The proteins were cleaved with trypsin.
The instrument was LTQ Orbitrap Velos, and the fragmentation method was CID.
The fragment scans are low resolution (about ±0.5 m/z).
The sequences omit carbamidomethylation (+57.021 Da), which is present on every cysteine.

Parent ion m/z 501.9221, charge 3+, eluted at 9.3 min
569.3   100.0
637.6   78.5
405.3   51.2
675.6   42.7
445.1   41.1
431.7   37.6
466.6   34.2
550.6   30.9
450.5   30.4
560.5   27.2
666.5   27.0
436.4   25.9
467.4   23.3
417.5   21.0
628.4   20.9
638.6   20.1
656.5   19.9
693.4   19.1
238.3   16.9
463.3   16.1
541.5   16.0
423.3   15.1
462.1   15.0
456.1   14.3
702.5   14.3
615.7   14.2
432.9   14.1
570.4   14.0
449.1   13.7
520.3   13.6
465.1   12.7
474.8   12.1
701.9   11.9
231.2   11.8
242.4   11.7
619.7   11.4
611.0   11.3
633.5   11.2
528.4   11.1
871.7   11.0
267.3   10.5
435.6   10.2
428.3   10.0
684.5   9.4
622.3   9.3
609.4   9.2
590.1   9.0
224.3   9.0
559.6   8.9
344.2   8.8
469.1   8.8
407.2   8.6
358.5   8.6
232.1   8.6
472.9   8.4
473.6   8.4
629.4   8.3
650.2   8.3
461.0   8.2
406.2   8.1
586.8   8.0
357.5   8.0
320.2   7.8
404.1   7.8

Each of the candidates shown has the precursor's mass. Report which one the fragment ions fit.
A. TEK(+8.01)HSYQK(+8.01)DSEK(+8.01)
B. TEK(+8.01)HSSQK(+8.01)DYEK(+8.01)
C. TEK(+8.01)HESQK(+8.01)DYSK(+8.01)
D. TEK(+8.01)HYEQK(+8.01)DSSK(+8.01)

Choose C, TEK(+8.01)HESQK(+8.01)DYSK(+8.01). The b and y ions that match come to 7 for A, 8 for B, 13 for C and 6 for D.

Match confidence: 0.99
Fragment ions: {"569.3": "y9^2", "637.6": "y10^2", "405.3": "y3", "675.6": "b11^2", "550.6": "b9^2", "436.4": "y7^2", "656.5": "y5", "520.3": "y4", "701.9": "y11^2", "231.2": "b2", "406.2": "y3+i"}